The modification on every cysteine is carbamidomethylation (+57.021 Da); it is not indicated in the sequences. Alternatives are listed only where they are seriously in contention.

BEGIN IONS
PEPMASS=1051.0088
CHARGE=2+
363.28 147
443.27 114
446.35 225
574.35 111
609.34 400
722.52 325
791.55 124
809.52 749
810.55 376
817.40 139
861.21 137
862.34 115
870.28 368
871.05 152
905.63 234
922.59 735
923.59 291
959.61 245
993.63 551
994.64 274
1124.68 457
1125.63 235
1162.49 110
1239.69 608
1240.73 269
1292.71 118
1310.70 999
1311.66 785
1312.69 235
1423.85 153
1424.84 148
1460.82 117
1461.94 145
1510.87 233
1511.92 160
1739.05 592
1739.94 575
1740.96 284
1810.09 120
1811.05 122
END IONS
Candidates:
1) QYAPMSIADMALSLYAAER (very high)
PTMs: none; Chemical formula: C92H145N23O29S2; Precursor mass error: +0.5 ppm; Intensity explained: 90%; Bonds covered: 13 of 18; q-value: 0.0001; Observed mass: 2100.003 Da; Residues the ladder does not order: Q1-Y2, P4-M5, A16-R19
Matched peaks: 1310.70 -> y12, 1311.66 -> y12 isotope, 809.52 -> y7, 922.59 -> y8, 1239.69 -> y11, 1739.05 -> y16, 1739.94 -> y16 isotope, 993.63 -> y9, 1124.68 -> y10, 609.34 -> y5, 810.55 -> y7 isotope, 870.28 -> y16++, 722.52 -> y6, 923.59 -> y8 isotope, 994.64 -> y9 isotope, 1240.73 -> y11 isotope, 959.61 -> b9-H2O, 1125.63 -> y10 isotope, 905.63 -> y17++ or y8-NH3, 1510.87 -> y14, 446.35 -> y4, 1511.92 -> y14 isotope, 1423.85 -> y13, 1424.84 -> y13 isotope, 363.28 -> b3, 861.21 -> y16-H2O++, 791.55 -> b7, 1811.05 -> y17 isotope, 1810.09 -> y17, 1292.71 -> b12, 443.27 -> b4-NH3, 574.35 -> b5-NH3, 1162.49 -> b11-NH3

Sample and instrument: Proteins were digested with trypsin. The instrument in this experiment was LTQ Orbitrap Velos. Fragment tolerance: 0.5 m/z.